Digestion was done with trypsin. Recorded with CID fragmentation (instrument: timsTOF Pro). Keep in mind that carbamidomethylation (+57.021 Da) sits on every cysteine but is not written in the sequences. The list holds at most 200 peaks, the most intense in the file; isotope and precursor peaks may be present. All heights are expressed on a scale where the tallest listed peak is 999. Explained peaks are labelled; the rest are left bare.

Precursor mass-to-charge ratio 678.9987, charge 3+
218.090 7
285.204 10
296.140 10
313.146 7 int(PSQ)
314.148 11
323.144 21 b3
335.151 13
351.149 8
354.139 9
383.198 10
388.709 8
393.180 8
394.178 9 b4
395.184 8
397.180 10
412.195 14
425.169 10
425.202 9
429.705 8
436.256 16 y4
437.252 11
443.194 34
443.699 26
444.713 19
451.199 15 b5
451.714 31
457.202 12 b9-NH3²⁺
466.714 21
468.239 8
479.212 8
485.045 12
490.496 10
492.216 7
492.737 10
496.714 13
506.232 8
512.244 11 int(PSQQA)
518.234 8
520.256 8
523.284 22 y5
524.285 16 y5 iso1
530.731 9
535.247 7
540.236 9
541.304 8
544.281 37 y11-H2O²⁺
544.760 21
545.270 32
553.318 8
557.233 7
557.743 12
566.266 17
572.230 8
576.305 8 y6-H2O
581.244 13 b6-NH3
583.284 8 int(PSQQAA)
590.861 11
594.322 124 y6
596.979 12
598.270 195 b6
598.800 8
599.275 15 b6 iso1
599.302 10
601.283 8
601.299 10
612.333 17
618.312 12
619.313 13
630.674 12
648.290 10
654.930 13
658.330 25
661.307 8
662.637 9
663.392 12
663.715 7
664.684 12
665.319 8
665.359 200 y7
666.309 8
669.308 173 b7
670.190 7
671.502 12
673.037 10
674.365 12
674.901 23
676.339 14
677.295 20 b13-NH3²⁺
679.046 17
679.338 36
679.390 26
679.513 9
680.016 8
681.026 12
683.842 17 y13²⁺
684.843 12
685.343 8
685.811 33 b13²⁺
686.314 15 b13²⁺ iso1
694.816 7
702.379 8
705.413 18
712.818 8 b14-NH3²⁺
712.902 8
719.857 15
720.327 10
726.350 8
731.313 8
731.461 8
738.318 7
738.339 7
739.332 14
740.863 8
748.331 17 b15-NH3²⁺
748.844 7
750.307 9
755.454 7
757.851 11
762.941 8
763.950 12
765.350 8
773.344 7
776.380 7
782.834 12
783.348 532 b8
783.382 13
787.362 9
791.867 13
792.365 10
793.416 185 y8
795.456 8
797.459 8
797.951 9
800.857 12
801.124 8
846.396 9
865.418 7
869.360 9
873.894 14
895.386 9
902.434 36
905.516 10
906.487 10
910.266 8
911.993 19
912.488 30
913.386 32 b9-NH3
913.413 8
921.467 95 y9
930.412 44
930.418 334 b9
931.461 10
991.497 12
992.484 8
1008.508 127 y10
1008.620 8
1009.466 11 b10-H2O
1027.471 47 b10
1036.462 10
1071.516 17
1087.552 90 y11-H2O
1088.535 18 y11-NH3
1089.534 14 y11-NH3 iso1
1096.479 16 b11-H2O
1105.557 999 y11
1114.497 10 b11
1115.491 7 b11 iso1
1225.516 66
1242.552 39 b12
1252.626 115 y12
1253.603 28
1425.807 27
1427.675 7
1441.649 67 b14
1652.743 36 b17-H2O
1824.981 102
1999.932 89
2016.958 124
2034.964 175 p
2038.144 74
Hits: {"HQGAGFANFPSQQAASAFAK": "99%"}
PTMs: none
Formula: C91H131N27O27
Calculated mass: 2033.9708 Da
Precursor error: +1.7 ppm
Matched intensity: 66%
Bond coverage: 14 of 19
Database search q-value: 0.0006
Observed mass: 2033.974 Da